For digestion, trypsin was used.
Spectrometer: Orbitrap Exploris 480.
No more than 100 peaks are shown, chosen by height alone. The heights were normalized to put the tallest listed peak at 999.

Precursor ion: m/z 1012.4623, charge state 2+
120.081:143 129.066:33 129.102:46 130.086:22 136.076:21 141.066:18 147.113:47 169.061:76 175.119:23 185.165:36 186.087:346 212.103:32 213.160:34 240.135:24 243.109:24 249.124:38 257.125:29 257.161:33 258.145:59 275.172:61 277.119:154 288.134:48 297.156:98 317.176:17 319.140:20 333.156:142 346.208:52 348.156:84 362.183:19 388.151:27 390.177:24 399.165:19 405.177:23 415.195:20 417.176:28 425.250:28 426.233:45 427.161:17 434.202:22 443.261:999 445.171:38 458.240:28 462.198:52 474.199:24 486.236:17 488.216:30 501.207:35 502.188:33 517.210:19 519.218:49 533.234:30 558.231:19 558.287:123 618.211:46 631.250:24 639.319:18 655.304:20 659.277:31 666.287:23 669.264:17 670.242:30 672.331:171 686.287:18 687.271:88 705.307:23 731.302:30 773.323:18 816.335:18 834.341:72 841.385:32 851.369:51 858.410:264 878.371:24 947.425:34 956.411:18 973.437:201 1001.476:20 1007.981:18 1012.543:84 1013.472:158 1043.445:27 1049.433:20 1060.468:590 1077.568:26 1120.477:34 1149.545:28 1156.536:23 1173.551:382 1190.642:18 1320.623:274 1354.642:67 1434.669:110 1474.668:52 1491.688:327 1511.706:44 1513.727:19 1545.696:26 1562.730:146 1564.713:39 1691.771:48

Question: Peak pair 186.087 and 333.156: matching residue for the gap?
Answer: The peaks are 147.069 apart, matching phenylalanine (F) with residue mass 147.068.

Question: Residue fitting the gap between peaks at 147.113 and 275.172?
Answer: A difference of 128.059 is observed; it matches glutamine (Q), residue mass 128.059.

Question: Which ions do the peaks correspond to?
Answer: 147.113 (y1), 275.172 (y2), 346.208 (y3), 443.261 (y4), 558.287 (y5), 672.331 (y6), 858.410 (y7), 973.437 (y8), 1060.468 (y9), 1173.551 (y10), 1320.623 (y11), 1434.669 (y12), 1491.688 (y13), 1562.730 (y14), 1691.771 (y15), 186.087 (b2), 333.156 (b3), 462.198 (b4), 533.234 (b5), 851.369 (b8), 129.102 (y1-18), 130.086 (y1-17), 257.161 (y2-18), 258.145 (y2-17), 425.250 (y4-18), 426.233 (y4-17), 655.304 (y6-17), 841.385 (y7-17), 956.411 (y8-17), 1043.445 (y9-17), 1156.536 (y10-17), 1474.668 (y13-17), 1545.696 (y14-17), 169.061 (b2-17), 445.171 (b4-17), 686.287 (b7-18), 687.271 (b7-17), 834.341 (b8-17), 947.425 (b9-17), 434.202 (a4), 129.066 (int(AG)), 243.109 (int(AGN)), 249.124 (int(FE-28)), 277.119 (int(FE)), 297.156 (int(PAQ)), 319.140 (int(GNF)), 348.156 (int(FEA)), 390.177 (int(AGNF)), 405.177 (int(QFE)), 120.081 (F immonium)

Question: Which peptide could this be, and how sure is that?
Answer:
1. GQFEAGNFLSDWNDPAQK (near certain)

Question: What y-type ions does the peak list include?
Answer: y1, y2, y3, y4, y5, y6, y7, y8, y9, y10, y11, y12, y13, y14 and y15.

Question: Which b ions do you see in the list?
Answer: b2, b3, b4, b5 and b8.

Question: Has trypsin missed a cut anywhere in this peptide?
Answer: No site was missed.